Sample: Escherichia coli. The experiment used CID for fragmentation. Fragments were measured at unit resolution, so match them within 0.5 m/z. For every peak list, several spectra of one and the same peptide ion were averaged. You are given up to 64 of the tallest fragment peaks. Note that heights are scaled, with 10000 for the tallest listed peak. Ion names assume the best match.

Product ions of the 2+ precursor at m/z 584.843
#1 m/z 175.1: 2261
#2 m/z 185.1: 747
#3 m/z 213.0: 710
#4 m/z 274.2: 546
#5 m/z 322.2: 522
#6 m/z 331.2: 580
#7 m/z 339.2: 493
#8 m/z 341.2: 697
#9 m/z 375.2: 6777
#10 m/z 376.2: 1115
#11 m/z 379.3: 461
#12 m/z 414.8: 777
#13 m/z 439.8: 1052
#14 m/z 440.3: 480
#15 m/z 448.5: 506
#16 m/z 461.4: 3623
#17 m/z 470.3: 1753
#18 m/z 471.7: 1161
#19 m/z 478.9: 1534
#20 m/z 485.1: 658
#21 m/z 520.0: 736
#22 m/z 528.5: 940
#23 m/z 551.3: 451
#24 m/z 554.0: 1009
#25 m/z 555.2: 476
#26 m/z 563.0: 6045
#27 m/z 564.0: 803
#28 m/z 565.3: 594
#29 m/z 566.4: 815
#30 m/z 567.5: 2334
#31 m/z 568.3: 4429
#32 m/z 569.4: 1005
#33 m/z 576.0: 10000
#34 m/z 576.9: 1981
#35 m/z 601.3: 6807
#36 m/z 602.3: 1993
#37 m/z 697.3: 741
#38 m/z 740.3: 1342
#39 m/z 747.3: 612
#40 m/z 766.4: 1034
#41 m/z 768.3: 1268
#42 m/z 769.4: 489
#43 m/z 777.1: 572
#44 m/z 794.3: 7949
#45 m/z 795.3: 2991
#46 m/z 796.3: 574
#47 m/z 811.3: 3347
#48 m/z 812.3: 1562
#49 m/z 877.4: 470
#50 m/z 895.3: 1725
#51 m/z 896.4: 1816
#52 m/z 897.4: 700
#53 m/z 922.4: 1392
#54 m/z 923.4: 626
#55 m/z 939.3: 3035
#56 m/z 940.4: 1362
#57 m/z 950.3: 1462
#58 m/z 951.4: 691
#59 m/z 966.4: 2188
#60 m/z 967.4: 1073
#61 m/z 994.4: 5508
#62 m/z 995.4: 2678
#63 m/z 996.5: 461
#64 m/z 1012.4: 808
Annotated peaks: 175.1 y1; 274.2 y2; 375.2 y3; 601.3 y5; 379.3 y6++; 414.8 y7++; 478.9 y8++; 528.5 y9++; 213.0 b2; 341.2 b3; 568.3 b5; 794.3 b7; 994.4 b9; 551.3 b5-NH3; 877.4 b8-H2O; 185.1 a2; 766.4 a7; 576.0 p-H2O++; 376.2 y3 13C; 569.4 b5 13C; 602.3 y5 13C; 795.3 b7 13C; 995.4 b9 13C
Interpretation: IVQARPETVR - near certain, 99%
Molecular formula: C50H89N17O15
Explained intensity: 54%
Protein match: Phosphoenolpyruvate synthase (ppsA, P23538)
Residues: 332-341
Species: Escherichia coli
Residues the ladder does not order: P6-E7